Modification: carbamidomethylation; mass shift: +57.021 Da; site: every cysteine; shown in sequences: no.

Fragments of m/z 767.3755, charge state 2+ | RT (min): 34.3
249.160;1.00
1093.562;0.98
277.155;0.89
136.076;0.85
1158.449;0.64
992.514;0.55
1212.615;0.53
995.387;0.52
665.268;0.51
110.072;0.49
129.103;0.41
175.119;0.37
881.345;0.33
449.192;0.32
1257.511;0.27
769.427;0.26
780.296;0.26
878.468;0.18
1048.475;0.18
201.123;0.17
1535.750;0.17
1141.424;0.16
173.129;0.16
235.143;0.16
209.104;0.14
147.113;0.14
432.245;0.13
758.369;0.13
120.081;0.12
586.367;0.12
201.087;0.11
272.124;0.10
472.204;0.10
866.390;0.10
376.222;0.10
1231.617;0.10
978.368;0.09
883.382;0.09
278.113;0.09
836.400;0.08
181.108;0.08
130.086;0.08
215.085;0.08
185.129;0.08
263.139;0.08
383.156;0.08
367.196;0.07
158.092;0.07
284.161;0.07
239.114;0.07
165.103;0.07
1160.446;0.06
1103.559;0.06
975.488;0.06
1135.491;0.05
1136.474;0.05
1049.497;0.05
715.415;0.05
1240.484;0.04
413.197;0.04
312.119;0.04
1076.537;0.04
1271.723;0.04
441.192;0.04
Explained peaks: y1 +R 175.119, y5 586.367, y6 +E 715.415, y7 +Y 878.468, y8 +N 992.514, y9 +T 1093.562, b4 441.192, y1-NH3 158.092, y8-NH3 975.488, y9-NH3 1076.537, y10-H2O 1212.615, b2-H2O 215.085, a4 413.197, prec-H2O++ 758.369, imm(H) 110.072, imm(Y) 136.076
Candidate: MTAHTNYENAIIR
Probability correct: 0.99
PTMs: none
Formula: C65H104N20O21S
Mass error: -2.7 ppm
Intensity explained: 34%
Cleavages seen: 6 of 12
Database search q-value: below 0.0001
Observed mass: 1532.736 Da
Stretches of unproven order: M1-H4, N9-I12
Another precursor seems to contribute: LYVYNTDTDNCR/2 at m/z 767.34, with b2 277.155, b3 376.222, y3 449.192, y5 665.268, y6 780.296, y7 881.345, y8 995.387, y9 1158.449, y10 1257.511

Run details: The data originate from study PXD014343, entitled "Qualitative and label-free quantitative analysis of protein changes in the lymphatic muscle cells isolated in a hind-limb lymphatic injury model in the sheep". Sample from Ovis aries. Digestion enzyme: trypsin. Instrument: Q Exactive.